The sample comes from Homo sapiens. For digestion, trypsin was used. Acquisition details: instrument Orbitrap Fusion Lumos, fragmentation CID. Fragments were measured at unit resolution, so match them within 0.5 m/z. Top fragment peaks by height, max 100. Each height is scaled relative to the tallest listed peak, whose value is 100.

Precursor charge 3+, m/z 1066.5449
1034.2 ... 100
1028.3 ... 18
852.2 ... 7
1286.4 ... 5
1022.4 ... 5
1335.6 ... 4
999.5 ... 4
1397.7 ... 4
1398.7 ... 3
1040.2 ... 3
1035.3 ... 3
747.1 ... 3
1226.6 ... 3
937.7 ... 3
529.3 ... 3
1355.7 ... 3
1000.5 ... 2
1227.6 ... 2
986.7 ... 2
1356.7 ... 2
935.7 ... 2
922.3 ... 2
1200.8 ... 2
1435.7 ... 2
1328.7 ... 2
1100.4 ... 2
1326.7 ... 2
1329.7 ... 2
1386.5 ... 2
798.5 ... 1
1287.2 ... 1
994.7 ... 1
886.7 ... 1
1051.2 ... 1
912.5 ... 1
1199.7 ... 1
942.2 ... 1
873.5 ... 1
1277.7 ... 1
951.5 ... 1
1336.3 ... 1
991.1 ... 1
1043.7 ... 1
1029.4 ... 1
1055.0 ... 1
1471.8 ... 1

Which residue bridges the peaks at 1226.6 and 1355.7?
gap=129.1; residue=glutamate (E); residue mass=129.0

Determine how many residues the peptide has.
It contains 25 residues.

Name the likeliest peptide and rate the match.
{"[TMT6plex]-VTVPTSGNTIES[Phospho]PLHENISNSTSFK[TMT6plex]": "confident"}

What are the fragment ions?
  1034.2 precursor-H3PO4+++
  999.5 y7
  1397.7 b12-H3PO4
  1398.7 b12-H3PO4 M+1
  747.1 y11++
  1226.6 y9
  937.7 b16-H3PO4++
  529.3 b3
  1355.7 y10
  1000.5 y7 M+1
  1227.6 y9 M+1
  1356.7 y10 M+1

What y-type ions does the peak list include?
y7, y9, y10 and y11.

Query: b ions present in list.
b3.

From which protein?
Angiogenic factor with G patch and FHA domains 1 (AGGF1, Q8N302), residues 333 to 357.